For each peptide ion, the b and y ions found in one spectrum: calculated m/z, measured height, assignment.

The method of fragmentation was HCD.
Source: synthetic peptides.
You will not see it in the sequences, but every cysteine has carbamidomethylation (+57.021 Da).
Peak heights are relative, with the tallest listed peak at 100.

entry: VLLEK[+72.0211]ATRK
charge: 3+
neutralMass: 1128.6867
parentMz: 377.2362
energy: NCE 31
mz: [147.113, 213.160, 238.153, 303.214, 338.211, 402.732, 404.262, 459.274, 475.299, 515.816, 675.415, 804.457, 917.541]
i: [40, 19, 3, 5, 15, 26, 9, 100, 28, 61, 47, 36, 2]
annotation: ["y1", "b2", "y4²⁺", "y2", "y5²⁺", "y6²⁺", "y3", "y7²⁺", "y4", "y8²⁺", "y5", "y6", "y7"]

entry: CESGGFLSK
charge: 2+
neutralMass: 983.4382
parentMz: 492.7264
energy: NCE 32
mz: [147.113, 234.145, 290.081, 347.229, 377.113, 412.711, 494.297, 551.319, 608.340, 638.224, 695.372, 824.415]
i: [65, 58, 17, 18, 8, 4, 5, 6, 27, 11, 100, 17]
annotation: ["y1", "y2", "b2", "y3", "b3", "y8²⁺", "y4", "y5", "y6", "b6", "y7", "y8"]

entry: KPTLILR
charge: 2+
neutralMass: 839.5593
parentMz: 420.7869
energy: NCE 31
mz: [175.119, 226.155, 288.203, 308.213, 327.203, 356.739, 401.287, 440.287, 514.371, 553.371, 615.419, 666.455, 712.472]
i: [92, 23, 5, 2, 19, 17, 7, 1, 9, 1, 40, 3, 100]
annotation: ["y1", "b2", "y2", "y5²⁺", "b3", "y6²⁺", "y3", "b4", "y4", "b5", "y5", "b6", "y6"]

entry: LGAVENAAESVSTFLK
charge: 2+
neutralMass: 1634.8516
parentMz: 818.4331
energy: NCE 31
mz: [147.113, 171.113, 242.150, 260.197, 341.218, 407.265, 584.304, 595.345, 694.413, 781.445, 910.488, 981.525, 1052.562, 1295.648, 1394.716]
i: [11, 50, 100, 17, 12, 22, 15, 17, 3, 14, 9, 43, 14, 60, 3]
annotation: ["y1", "b2", "b3", "y2", "b4", "y3", "b6", "y5", "y6", "y7", "y8", "y9", "y10", "y12", "y13"]

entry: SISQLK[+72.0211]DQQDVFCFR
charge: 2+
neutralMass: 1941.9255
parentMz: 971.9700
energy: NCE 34
mz: [175.119, 201.123, 288.155, 322.187, 529.298, 871.912]
i: [100, 63, 23, 14, 25, 45]
annotation: ["y1", "b2", "b3", "y2", "b5", "y13²⁺"]

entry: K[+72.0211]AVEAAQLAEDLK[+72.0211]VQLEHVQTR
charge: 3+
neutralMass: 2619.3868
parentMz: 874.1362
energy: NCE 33
mz: [175.119, 272.160, 276.167, 320.680, 371.229, 385.201, 404.225, 500.271, 503.294, 571.309, 640.353, 642.346, 655.365, 711.907, 769.395, 770.404, 833.942, 869.460, 869.965, 882.479, 883.488, 926.002, 926.507, 990.031, 991.028, 1010.538, 1025.550, 1061.069, 1109.606, 1125.590, 1175.124, 1309.722, 1422.806, 1537.833, 1666.876, 1737.913, 1738.922, 1850.997, 1852.006]
i: [34, 92, 13, 3, 100, 4, 40, 24, 23, 11, 60, 9, 9, 10, 48, 24, 11, 23, 20, 51, 27, 22, 25, 8, 6, 96, 22, 13, 96, 17, 10, 51, 25, 31, 26, 29, 25, 10, 12]
annotation: ["y1", "b2", "y2", "y5²⁺", "b3", "y6²⁺", "y3", "b4", "y4", "b5", "y5", "b6", "y10²⁺", "y11²⁺", "y6", "b7", "y13²⁺", "y14²⁺", "b15²⁺", "y7", "b8", "y15²⁺", "b16²⁺", "y16²⁺", "b17²⁺", "y8", "y17²⁺", "y18²⁺", "y9", "y19²⁺", "y20²⁺", "y10", "y11", "y12", "y13", "y14", "b15", "y15", "b16"]

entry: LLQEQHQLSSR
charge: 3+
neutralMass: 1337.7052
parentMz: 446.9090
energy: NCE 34
mz: [175.119, 227.175, 262.151, 349.183, 355.234, 364.196, 428.225, 439.230, 462.267, 492.746, 556.776, 590.326, 613.318, 727.385, 855.443, 877.453, 984.486, 1112.544]
i: [33, 17, 14, 69, 2, 41, 3, 1, 76, 9, 11, 100, 20, 82, 42, 1, 35, 2]
annotation: ["y1", "b2", "y2", "y3", "b3", "y6²⁺", "y7²⁺", "b7²⁺", "y4", "y8²⁺", "y9²⁺", "y5", "y10²⁺", "y6", "y7", "b7", "y8", "y9"]

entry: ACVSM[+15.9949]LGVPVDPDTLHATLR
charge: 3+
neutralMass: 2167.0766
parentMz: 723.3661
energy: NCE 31
mz: [175.119, 288.203, 299.177, 331.143, 389.251, 406.243, 460.288, 512.283, 565.211, 569.796, 597.347, 667.857, 678.295, 710.431, 717.391, 802.444, 811.478, 919.477, 926.505, 931.438, 997.490, 1023.558, 1138.585, 1237.654, 1334.706, 1357.613, 1603.880]
i: [32, 8, 8, 2, 5, 4, 17, 24, 1, 18, 16, 100, 1, 2, 5, 5, 10, 3, 11, 2, 3, 56, 27, 2, 25, 2, 1]
annotation: ["y1", "y2", "y5²⁺", "b3", "y3", "y7²⁺", "y4", "y9²⁺", "b5", "y10²⁺", "y5", "y12²⁺", "b6", "y6", "y13²⁺", "y15²⁺", "y7", "y17²⁺", "y8", "b9", "b19²⁺", "y9", "y10", "y11", "y12", "b13", "y15"]

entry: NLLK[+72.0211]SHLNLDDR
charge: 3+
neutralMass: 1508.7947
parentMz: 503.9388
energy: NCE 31
mz: [175.119, 203.090, 228.134, 271.171, 290.146, 316.654, 341.218, 373.196, 405.173, 441.725, 485.241, 518.257, 541.334, 585.299, 632.300, 641.841, 668.349, 698.383, 745.384, 765.425, 878.509, 882.443, 969.475, 1169.591]
i: [49, 1, 36, 1, 85, 1, 9, 1, 7, 28, 34, 16, 1, 90, 31, 100, 1, 7, 34, 2, 1, 11, 44, 4]
annotation: ["y1", "y3²⁺", "b2", "b4²⁺", "y2", "y5²⁺", "b3", "y6²⁺", "y3", "y7²⁺", "y8²⁺", "y4", "b4", "y9²⁺", "y5", "y10²⁺", "b11²⁺", "y11²⁺", "y6", "b6", "b7", "y7", "y8", "y9"]

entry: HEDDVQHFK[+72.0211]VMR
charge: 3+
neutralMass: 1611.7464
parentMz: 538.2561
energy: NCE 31
mz: [175.119, 203.118, 267.109, 298.619, 306.159, 362.648, 376.710, 382.136, 405.228, 431.178, 445.239, 497.163, 504.712, 509.269, 558.803, 596.231, 604.770, 605.344, 616.316, 654.304, 673.830, 719.825, 724.290, 738.351, 752.412, 861.349, 889.471, 1008.417, 1017.530, 1116.598, 1231.625]
i: [41, 1, 47, 3, 27, 2, 13, 9, 33, 34, 61, 48, 5, 14, 16, 42, 20, 77, 14, 10, 33, 1, 72, 44, 100, 8, 62, 1, 14, 1, 1]
annotation: ["y1", "y3²⁺", "b2", "b5²⁺", "y2", "b6²⁺", "y5²⁺", "b3", "y3", "b7²⁺", "y6²⁺", "b4", "b8²⁺", "y7²⁺", "y8²⁺", "b5", "b9²⁺", "y4", "y9²⁺", "b10²⁺", "y10²⁺", "b11²⁺", "b6", "y11²⁺", "y5", "b7", "y6", "b8", "y7", "y8", "y9"]

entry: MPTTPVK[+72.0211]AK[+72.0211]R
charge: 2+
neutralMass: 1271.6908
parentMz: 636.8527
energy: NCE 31
mz: [175.119, 229.101, 330.148, 373.232, 375.235, 421.758, 431.196, 446.272, 472.282, 528.249, 571.332, 627.317, 646.388, 745.457, 827.433, 842.509, 943.557, 1044.605, 1141.658]
i: [27, 13, 14, 1, 12, 36, 15, 8, 6, 2, 44, 3, 10, 7, 1, 100, 30, 32, 19]
annotation: ["y1", "b2", "b3", "y5²⁺", "y2", "y6²⁺", "b4", "y3", "y7²⁺", "b5", "y9²⁺", "b6", "y4", "y5", "b7", "y6", "y7", "y8", "y9"]

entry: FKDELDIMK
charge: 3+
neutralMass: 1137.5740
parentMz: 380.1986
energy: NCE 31
mz: [147.113, 196.102, 196.122, 253.636, 260.624, 276.171, 278.153, 310.178, 374.679, 391.198, 391.237, 496.260, 506.264, 520.240, 619.348, 633.324, 748.351, 861.435, 863.418]
i: [91, 1, 5, 3, 8, 12, 100, 1, 5, 11, 40, 13, 79, 30, 11, 9, 21, 1, 4]
annotation: ["y1", "b3²⁺", "y3²⁺", "y4²⁺", "b4²⁺", "b2", "y2", "y5²⁺", "b6²⁺", "b3", "y3", "y8²⁺", "y4", "b4", "y5", "b5", "b6", "b7", "y7"]

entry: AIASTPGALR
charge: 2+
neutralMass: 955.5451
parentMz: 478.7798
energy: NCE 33
mz: [175.119, 185.128, 256.166, 288.203, 359.240, 416.262, 701.394, 772.431, 782.441]
i: [100, 53, 18, 22, 9, 16, 11, 77, 5]
annotation: ["y1", "b2", "b3", "y2", "y3", "y4", "y7", "y8", "b9"]